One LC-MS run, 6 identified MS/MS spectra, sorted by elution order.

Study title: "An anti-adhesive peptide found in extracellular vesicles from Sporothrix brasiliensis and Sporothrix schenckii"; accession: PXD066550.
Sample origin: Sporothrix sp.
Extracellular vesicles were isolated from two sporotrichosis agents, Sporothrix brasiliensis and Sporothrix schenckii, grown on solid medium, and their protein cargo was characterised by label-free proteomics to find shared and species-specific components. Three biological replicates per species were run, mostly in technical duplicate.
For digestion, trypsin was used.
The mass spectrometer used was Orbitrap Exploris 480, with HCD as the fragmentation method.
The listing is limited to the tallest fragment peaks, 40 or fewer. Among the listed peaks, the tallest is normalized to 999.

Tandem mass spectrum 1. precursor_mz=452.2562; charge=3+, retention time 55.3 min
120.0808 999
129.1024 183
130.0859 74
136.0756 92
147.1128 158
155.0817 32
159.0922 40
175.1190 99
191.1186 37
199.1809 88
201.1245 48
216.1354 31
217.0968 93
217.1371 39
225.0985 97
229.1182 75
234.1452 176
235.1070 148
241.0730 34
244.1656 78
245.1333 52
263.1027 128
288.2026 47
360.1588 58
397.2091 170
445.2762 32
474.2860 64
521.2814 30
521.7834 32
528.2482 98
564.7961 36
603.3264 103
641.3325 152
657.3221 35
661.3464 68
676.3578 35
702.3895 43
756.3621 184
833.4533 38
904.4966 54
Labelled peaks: y1 147.11; y4 445.28; y8 833.45; y9 904.50; y10²⁺ 521.28; y11²⁺ 564.80; y1-H2O 129.10; y1-NH3 130.09; y2-NH3 201.12; a2 199.18; y10²⁺ M+1 521.78
Rank 1: LISHAGSLMNLAK
Confidence: highly likely, 90%
Error: +2.1 ppm
Bond coverage: 6 of 12
Residues the ladder does not order: G6-M9, N10-A12
Further peaks fit a co-eluting peptide: FDLMYSK (2+, m/z 452.22): y2 234.15; b2 263.10; y3 397.21; y4 528.25; y5 641.33; y6 756.36

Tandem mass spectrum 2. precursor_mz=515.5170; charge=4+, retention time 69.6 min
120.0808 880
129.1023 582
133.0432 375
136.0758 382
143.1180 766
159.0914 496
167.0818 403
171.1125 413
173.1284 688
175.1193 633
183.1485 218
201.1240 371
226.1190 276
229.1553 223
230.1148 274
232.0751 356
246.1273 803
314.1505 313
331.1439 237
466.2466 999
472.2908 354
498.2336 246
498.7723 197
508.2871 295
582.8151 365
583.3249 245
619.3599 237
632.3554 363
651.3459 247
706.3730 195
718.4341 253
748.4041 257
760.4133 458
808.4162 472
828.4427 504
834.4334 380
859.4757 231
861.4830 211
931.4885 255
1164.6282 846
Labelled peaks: y1 175.12; y5 632.36; y6 760.41; y7 859.48; y8²⁺ 498.77; y10 1164.63; y10²⁺ 582.82; y11²⁺ 651.35; y14²⁺ 808.42; b2 171.11; b3 331.14; a2 143.12; Imm-C(cam) 133.04; Imm-W 159.09
Rank 1: VAC(cam)IGAWHPAHVQWTVAR
Confidence: almost certain, 99%
Error: +0.9 ppm
Bond coverage: 10 of 17
Residues the ladder does not order: V1-A2, G5-W7, P9-A10, W14-A17

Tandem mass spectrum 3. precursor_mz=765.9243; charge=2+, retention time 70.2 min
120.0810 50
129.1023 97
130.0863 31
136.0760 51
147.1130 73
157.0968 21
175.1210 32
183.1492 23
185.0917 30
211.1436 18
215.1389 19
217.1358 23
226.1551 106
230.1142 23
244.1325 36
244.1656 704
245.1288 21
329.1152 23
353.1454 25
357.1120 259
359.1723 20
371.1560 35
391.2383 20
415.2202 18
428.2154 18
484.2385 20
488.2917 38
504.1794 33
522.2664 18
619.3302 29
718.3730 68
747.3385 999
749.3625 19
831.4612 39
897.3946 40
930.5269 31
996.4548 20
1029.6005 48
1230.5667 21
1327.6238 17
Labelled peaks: y1 147.11; y8 718.37; y9 831.46; y10 930.53; y11 1029.60; y1-H2O 129.10; y1-NH3 130.09; b4-H2O 371.16; b5-H2O 484.24
Rank 1: ADTTIVVLGASGDLAK
Confidence: highly likely, 90%
Error: +2.6 ppm
Bond coverage: 5 of 15
Residues the ladder does not order: A1-I5, G9-A15

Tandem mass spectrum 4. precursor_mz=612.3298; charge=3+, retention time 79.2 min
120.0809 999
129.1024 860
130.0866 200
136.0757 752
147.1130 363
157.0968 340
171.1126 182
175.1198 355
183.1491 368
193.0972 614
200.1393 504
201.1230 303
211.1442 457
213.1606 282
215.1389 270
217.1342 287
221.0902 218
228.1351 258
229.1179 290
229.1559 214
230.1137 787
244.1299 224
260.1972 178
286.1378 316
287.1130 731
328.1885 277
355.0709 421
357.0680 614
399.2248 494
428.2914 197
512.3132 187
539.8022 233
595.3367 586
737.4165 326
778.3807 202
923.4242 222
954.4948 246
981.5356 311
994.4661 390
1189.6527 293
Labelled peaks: y1 147.11; y2 260.20; y10 1189.65; y10²⁺ 595.34; b2 221.09; y1-H2O 129.10; y1-NH3 130.09; a2 193.10; Imm-Y 136.08
Rank 1: GYNPLTPPDLLQHEIK
Confidence: highly likely, 90%
Error: +2.8 ppm
Bond coverage: 4 of 15
Residues the ladder does not order: G1-Y2, N3-T6, P7-E14

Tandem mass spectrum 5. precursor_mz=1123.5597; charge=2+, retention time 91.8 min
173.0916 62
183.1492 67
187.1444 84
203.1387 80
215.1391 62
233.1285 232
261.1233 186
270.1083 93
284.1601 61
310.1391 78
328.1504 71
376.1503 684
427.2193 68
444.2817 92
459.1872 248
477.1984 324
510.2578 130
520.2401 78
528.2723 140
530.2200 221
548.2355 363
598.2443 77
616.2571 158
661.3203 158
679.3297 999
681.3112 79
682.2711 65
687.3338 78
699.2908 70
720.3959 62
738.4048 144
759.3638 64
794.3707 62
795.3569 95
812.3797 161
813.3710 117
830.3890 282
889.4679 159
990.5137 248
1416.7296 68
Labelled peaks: y2 203.14; y6 679.33; y8 889.47; y9 990.51; y13 1416.73; b2 215.14; b8 830.39; y6-H2O 661.32; b3-H2O 284.16; b8-H2O 812.38; a2 187.14; int(PET-H2O) 310.14; int(PET) 328.15; int(PYD) 376.15; int(PETV) 427.22; int(PYDT) 477.20; int(PYDTA) 548.24; int(PIPYDT) 687.33
Rank 1: TISLDDNAPETVTPIPYDTAI
Confidence: highly likely, 90%
Error: +2.1 ppm
Bond coverage: 6 of 20
Protein: 60S ribosomal protein L21A (RPL21A, A0ABP0B8H9)
Residues: 140-160
Residues the ladder does not order: T1-I2, S3-A8, P9-V12, P14-I15, P16-T19, A20-I21

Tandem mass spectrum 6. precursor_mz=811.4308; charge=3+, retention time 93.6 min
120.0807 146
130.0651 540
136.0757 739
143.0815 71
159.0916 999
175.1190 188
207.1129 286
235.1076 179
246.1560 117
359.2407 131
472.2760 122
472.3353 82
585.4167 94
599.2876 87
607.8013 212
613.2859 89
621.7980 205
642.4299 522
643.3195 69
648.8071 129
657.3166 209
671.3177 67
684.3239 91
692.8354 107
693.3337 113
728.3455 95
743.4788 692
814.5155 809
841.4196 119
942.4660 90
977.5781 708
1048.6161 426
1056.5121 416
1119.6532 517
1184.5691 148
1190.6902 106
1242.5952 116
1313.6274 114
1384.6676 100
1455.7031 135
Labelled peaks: y1 175.12; y2 246.16; y3 359.24; y6 642.43; y7 743.48; y8 814.52; y9 977.58; y10 1048.62; y11 1119.65; y12 1190.69; b2 235.11; b6 671.32; b8 841.42; b9 942.47; b10 1056.51; b11 1242.60; b11²⁺ 621.80; b12 1313.63; b12²⁺ 657.32; b13 1384.67; b13²⁺ 692.84; b14 1455.70; b11-NH3²⁺ 613.29; b12-NH3²⁺ 648.81; b13-NH3²⁺ 684.32; a2 207.11; a6 643.32; int(AA) 143.08; Imm-Y 136.08; Imm-W 159.09; b13²⁺ M+1 693.33
Rank 1: AYGIEHGLTNWAAAYATGLLIAR
Confidence: almost certain, 99%
Error: +2.4 ppm
Bond coverage: 15 of 22
Residues the ladder does not order: A1-Y2, G3-H6, G7-L8, G18-L20